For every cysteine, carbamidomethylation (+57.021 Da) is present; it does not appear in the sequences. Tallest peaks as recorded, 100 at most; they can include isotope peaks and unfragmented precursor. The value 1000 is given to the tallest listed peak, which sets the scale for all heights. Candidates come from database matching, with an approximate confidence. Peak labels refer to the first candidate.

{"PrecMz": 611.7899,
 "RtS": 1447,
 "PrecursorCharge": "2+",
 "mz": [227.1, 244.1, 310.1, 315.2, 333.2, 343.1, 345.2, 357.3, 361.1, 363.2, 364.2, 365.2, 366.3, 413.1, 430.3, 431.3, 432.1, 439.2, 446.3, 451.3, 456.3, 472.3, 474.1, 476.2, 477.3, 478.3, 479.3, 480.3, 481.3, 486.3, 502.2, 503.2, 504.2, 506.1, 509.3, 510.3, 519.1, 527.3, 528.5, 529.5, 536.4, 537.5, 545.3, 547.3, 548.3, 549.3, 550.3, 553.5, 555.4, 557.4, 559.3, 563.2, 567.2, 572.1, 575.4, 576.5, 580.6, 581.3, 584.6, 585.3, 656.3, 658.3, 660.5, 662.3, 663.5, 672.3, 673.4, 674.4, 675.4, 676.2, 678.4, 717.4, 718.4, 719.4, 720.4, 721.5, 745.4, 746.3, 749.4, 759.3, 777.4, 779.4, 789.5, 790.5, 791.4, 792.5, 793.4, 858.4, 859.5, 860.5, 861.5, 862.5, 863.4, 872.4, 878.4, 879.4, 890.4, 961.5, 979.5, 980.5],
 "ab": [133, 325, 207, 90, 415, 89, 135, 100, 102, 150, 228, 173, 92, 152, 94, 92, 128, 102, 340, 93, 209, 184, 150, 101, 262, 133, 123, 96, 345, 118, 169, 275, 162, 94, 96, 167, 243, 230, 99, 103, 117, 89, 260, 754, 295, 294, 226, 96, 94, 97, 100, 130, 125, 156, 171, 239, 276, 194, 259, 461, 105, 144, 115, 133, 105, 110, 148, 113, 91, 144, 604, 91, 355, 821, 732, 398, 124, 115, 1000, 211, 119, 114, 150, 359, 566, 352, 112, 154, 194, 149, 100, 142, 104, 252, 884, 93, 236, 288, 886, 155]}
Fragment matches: 227.1 b2-NH3, 244.1 b2, 315.2 y3-H2O, 333.2 y3, 345.2 b3, 446.3 y4, 456.3 b4-H2O, 474.1 b4, 545.3 b5, 547.3 y5, 548.3 y5 M+1, 678.4 y6, 749.4 y7, 759.3 b7-H2O, 777.4 b7, 872.4 b8-H2O, 878.4 y8, 879.4 y8 M+1, 890.4 b8, 961.5 y9-H2O, 979.5 y9, 980.5 y9 M+1
ID: DQTEAMTLGTR
Estimated confidence: 99%
Modifications: none; Chemical formula: C48H83N15O20S; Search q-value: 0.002; Precursor neutral mass: 1221.565 Da; Cleavage: one end was not made by the enzyme

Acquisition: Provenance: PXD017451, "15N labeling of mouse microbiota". The study follows the in vivo turnover of gut microbiota proteins in mice by feeding a 15N-labelled diet and collecting stool over 10 time points. Heavy-labelled samples were mixed 1:1 with an unlabelled day 0 reference and analysed by metaproteomics with protein stable isotope probing. Conditions of this sample: organism: Mus musculus gut microbiota; material: stool; treatment: 15N-labelled diet; mixture: labelled sample plus unlabelled day 0 reference. The protease used was trypsin. Acquisition: CID on LTQ Orbitrap Elite. Fragments were measured at unit resolution, so match them within 0.5 m/z.